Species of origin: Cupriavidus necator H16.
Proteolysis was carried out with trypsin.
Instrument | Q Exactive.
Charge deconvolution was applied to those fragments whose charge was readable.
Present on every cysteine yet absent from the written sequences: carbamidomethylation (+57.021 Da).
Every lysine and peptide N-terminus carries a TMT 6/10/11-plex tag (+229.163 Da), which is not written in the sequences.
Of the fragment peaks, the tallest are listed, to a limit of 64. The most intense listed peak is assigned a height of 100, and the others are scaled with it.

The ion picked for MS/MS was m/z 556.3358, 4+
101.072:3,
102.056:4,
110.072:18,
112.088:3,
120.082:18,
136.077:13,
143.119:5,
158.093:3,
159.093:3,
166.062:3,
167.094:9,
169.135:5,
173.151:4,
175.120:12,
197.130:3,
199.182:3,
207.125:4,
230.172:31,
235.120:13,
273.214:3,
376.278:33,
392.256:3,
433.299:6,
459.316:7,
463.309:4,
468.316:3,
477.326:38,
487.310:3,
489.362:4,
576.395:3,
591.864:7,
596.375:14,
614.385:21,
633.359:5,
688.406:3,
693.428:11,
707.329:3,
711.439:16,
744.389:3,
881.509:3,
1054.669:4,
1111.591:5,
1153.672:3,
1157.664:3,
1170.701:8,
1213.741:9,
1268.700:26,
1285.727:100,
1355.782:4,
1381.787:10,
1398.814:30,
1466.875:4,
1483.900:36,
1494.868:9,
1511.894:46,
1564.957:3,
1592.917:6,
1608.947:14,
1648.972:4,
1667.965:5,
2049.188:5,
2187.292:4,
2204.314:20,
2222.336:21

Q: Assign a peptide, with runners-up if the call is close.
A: RVPVAFRDDLLPHTK
ID confidence: very strong

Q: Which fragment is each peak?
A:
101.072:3 none,
102.056:4 none,
110.072:18 Imm-H,
112.088:3 Imm-R-NH3,
120.082:18 Imm-F,
136.077:13 none,
143.119:5 none,
158.093:3 none,
159.093:3 none,
166.062:3 none,
167.094:9 none,
169.135:5 int. VP-CO,
173.151:4 none,
175.120:12 none,
197.130:3 int. VP,
199.182:3 none,
207.125:4 int. PH-CO,
230.172:31 intact tag,
235.120:13 int. PH,
273.214:3 none,
376.278:33 y1,
392.256:3 none,
433.299:6 none,
459.316:7 y2-H2O,
463.309:4 none,
468.316:3 b2-NH3,
477.326:38 y2,
487.310:3 none,
489.362:4 none,
576.395:3 none,
591.864:7 none,
596.375:14 y3-H2O,
614.385:21 y3,
633.359:5 none,
688.406:3 none,
693.428:11 y4-H2O,
707.329:3 none,
711.439:16 y4,
744.389:3 none,
881.509:3 none,
1054.669:4 none,
1111.591:5 none,
1153.672:3 b8-NH3,
1157.664:3 none,
1170.701:8 b8,
1213.741:9 none,
1268.700:26 b9-NH3,
1285.727:100 b9,
1355.782:4 none,
1381.787:10 b10-NH3,
1398.814:30 b10,
1466.875:4 none,
1483.900:36 a11,
1494.868:9 b11-NH3,
1511.894:46 b11,
1564.957:3 none,
1592.917:6 none,
1608.947:14 b12,
1648.972:4 none,
1667.965:5 none,
2049.188:5 none,
2187.292:4 none,
2204.314:20 none,
2222.336:21 precursor